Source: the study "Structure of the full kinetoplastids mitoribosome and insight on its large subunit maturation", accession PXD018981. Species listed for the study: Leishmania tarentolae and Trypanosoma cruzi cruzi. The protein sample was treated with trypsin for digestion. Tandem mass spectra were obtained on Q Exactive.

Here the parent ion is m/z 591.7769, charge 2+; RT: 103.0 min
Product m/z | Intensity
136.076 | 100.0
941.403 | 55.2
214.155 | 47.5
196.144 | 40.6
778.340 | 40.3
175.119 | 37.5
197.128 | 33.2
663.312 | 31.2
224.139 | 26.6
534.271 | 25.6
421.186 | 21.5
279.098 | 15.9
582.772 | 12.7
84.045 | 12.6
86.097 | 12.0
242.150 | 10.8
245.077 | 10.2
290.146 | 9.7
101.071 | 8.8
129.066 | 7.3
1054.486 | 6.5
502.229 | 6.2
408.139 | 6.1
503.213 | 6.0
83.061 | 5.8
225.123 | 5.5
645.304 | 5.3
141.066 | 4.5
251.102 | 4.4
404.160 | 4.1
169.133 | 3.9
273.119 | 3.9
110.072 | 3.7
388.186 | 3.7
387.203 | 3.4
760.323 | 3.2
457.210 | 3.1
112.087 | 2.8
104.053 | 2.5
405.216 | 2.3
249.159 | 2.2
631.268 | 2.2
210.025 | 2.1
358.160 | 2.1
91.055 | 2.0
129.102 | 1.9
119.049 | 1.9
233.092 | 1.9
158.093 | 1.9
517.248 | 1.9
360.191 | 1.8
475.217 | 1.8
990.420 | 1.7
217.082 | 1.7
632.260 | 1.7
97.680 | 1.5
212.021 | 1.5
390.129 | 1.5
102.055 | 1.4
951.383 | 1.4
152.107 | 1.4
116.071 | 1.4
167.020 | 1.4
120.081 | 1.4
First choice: QLYDELMDR - near certain
PTMs: none; Chemical formula: C50H79N13O18S; Calculated mass: 1181.5387 Da; Precursor mass error: +0.5 ppm; Bonds covered: 8 of 8; Protein: Uncharacterized protein (LtaPh_3028900, A0A640KMF6); Taxon: Leishmania tarentolae; Stretches of unproven order: none
Peak annotations:
imm(E-H2O): 84.045
imm(L/I): 86.097
a1+: 101.071
imm(E): 102.055
imm(M): 104.053
imm(R-NH3): 112.087
imm(Y): 136.076
y1-NH3+: 158.093
y1+: 175.119
a2+: 214.155
internal-DE-CO: 217.082
b2-H2O+: 224.139
b2-NH3+: 225.123
b2+: 242.150
internal-DE: 245.077
internal-YD-CO: 251.102
y2-NH3+: 273.119
internal-YD: 279.098
y2+: 290.146
internal-DEL: 358.160
b3-H2O+: 387.203
b3-NH3+: 388.186
internal-YDE-H2O: 390.129
y3-NH3+: 404.160
b3+: 405.216
internal-YDE: 408.139
y3+: 421.186
b4-H2O+: 502.229
b4-NH3+: 503.213
y4-NH3+: 517.248
y4+: 534.271
parent-H2O++: 582.772
b5-H2O+: 631.268
b5-NH3+: 632.260
y5-H2O+: 645.304
y5+: 663.312
y6-H2O+: 760.323
y6+: 778.340
y7+: 941.403
b8-H2O+: 990.420
y8+: 1054.486